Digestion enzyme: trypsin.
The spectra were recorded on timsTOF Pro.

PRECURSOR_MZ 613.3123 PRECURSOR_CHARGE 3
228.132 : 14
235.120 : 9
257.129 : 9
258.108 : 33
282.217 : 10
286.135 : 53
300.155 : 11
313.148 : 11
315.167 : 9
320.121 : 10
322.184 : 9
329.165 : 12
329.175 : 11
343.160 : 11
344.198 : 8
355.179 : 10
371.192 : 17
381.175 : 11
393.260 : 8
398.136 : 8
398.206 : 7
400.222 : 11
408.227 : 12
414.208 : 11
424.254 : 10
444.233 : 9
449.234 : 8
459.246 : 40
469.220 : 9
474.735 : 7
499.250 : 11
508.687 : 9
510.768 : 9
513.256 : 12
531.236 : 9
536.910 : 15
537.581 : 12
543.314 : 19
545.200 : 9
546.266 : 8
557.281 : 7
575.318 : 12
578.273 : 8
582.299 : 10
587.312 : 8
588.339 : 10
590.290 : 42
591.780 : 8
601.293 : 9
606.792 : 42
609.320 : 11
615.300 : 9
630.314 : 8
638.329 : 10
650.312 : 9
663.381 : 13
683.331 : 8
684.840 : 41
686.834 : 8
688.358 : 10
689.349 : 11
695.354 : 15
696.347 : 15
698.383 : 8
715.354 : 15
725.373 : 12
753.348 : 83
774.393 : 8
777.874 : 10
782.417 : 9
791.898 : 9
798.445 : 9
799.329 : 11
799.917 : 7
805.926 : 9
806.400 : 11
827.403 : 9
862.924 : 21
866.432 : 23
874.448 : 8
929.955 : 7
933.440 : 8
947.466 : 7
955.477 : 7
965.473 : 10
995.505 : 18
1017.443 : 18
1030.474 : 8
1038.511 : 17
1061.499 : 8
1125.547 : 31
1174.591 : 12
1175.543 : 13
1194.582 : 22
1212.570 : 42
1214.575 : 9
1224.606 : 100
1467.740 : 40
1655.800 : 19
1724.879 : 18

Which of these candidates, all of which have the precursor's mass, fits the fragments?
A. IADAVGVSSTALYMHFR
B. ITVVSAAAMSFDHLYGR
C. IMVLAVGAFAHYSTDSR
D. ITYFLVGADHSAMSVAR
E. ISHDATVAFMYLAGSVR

The peptide is IADAVGVSSTALYMHFR (A). Number of matched b and y ions: 15 for A, 1 for B, 2 for C, 2 for D and 3 for E.

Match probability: 0.99
Interpreted peaks: 228.132: int AVG, 258.108: int ADA, 300.155: b_3, 322.184: y_2, 343.160: int DAVG, 371.192: b_4, 459.246: y_3, 590.290: y_4, 606.792: y_10++, 684.840: y_12++, 725.373: y_13-H2O++, 753.348: y_5, 827.403: y_15++, 862.924: y_16++, 866.432: y_6, 1038.511: y_8, 1125.547: y_9, 1194.582: y_10-H2O, 1212.570: y_10, 1467.740: y_13